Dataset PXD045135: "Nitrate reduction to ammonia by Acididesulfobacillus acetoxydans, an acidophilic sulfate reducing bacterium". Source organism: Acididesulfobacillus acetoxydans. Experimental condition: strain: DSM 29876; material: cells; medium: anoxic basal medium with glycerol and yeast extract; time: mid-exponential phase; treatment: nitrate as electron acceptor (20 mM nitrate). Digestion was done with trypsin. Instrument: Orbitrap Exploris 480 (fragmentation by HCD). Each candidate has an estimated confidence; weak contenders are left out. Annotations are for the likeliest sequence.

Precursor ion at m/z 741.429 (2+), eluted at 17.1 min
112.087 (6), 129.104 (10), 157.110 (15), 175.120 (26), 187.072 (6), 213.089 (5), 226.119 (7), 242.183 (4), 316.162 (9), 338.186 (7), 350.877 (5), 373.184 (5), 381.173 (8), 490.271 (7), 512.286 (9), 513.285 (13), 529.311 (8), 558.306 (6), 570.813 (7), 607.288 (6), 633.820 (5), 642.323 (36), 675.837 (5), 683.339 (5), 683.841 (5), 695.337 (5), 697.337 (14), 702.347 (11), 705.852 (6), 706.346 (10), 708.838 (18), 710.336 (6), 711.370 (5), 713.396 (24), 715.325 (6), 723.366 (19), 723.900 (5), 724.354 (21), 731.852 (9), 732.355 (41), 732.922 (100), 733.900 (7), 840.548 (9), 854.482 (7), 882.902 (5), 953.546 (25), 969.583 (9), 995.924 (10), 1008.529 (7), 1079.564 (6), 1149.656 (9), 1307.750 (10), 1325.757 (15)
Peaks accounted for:
| m/z | ion |
|---|---|
| 175.120 | y1 +R |
| 529.311 | y5 |
| 840.548 | y8 +VIV |
| 969.583 | y9 +E |
| 1325.757 | y12 +QVE |
| 513.285 | b4 |
| 642.323 | b5 +E |
| 854.482 | b7 +VI |
| 953.546 | b8 +V |
| 1149.656 | b10 +PV |
| 1307.750 | b12 +AS |
| 157.110 | y1-H2O |
| 316.162 | y3-NH3 |
| 512.286 | y5-NH3 |
| 724.354 | b6-NH3 |
| 732.922 | precursor-NH3 2+ |
| 112.087 | R-NH3 immonium |
Proposed peptides:
#1 RQVEEVIVPVASR (prob. 99%)
Molecular formula: C64H112N20O20 | Calculated monoisotopic mass: 1480.8362 Da | Intensity explained: 51% | Backbone bonds with an ion: 7 of 12 | Protein: Oligoendopeptidase F (DEACI_1068, A0A8S0Y288) | Organism: Acididesulfobacillus acetoxydans